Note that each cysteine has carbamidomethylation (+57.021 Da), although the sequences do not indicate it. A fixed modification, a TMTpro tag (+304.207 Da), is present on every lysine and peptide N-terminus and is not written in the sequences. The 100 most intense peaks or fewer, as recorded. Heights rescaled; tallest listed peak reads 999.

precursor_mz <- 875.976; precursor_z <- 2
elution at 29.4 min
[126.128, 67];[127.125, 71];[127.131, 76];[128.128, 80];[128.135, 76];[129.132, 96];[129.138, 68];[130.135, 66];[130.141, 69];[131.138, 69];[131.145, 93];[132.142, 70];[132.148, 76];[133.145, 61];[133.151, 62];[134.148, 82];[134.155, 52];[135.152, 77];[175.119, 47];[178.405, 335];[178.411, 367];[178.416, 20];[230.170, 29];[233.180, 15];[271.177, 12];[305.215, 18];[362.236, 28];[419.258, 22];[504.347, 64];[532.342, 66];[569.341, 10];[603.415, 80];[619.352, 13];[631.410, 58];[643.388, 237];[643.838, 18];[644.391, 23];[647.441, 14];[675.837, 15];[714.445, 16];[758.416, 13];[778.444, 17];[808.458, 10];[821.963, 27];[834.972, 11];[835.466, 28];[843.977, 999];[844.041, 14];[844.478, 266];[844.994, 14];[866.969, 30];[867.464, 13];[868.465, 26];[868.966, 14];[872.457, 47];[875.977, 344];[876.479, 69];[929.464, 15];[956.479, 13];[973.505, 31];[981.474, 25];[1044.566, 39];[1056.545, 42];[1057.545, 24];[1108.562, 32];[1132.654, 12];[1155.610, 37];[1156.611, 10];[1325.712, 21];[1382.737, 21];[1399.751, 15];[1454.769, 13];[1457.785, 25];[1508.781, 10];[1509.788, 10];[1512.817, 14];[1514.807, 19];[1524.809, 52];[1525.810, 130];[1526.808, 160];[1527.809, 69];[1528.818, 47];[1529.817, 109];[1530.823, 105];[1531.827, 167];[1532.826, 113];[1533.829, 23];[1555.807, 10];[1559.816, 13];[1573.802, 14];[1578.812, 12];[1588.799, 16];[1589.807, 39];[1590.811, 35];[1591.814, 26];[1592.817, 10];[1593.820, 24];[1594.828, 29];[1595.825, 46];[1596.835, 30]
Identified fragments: 175.12 = y1, 643.39 = y6, 758.42 = y7, 872.46 = y8, 973.51 = y9, 362.24 = b1, 419.26 = b2, 532.34 = b3, 631.41 = b4, 778.44 = b5, 1108.56 = b8, 271.18 = y2-NH3, 569.34 = y5-NH3, 956.48 = y9-NH3, 1056.55 = y10-CH4SO, 1155.61 = y11-CH4SO, 1325.71 = y13-CH4SO, 714.45 = b5-CH4SO, 1044.57 = b8-CH4SO, 1399.75 = b12-CH4SO, 1559.82 = b13-NH3, 504.35 = a3, 603.42 = a4, 843.98 = prec-CH4SO++, 866.97 = prec-H2O++, 875.98 = prec++, 305.22 = whole tag, 126.13 = tag reporter, 127.13 = tag reporter, 127.13 = tag reporter, 128.13 = tag reporter, 128.14 = tag reporter, 129.13 = tag reporter, 129.14 = tag reporter, 130.14 = tag reporter, 130.14 = tag reporter, 131.14 = tag reporter, 131.15 = tag reporter, 132.14 = tag reporter, 132.15 = tag reporter, 133.15 = tag reporter, 133.15 = tag reporter, 134.15 = tag reporter, 134.16 = tag reporter, 135.15 = tag reporter, 644.39 = y6 13C, 844.48 = prec-CH4SO++ 13C, 867.46 = prec-H2O++ 13C, 876.48 = prec++ 13C, 1057.55 = y10-CH4SO 13C, 1156.61 = y11-CH4SO 13C
Proposed peptides:
* GGIVM[+15.9949]TNDGNAILR: 99%
Modified residues: oxidation on M5; Formula: C67[13C]7H128N20[15N]2O24S; Monoisotopic mass: 1749.9368 Da; Explained intensity: 63%; Cleavages seen: 9 of 13; Observed mass: 1749.937 Da; Residues the ladder does not order: G9-L13

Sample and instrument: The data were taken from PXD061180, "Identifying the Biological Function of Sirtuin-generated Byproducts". The sample was taken from Homo sapiens. Experimental condition: strain: HCT116; material: cell lysate; extract: soluble fraction after 48-58 °C heat gradient; multiplexed treatments: water control, O-acetyl-ADP-ribose, ADP-ribose, nicotinamide, NAD, AMP (1 mM each). Protein digestion was performed with trypsin. Measured on Orbitrap Fusion Lumos (HCD).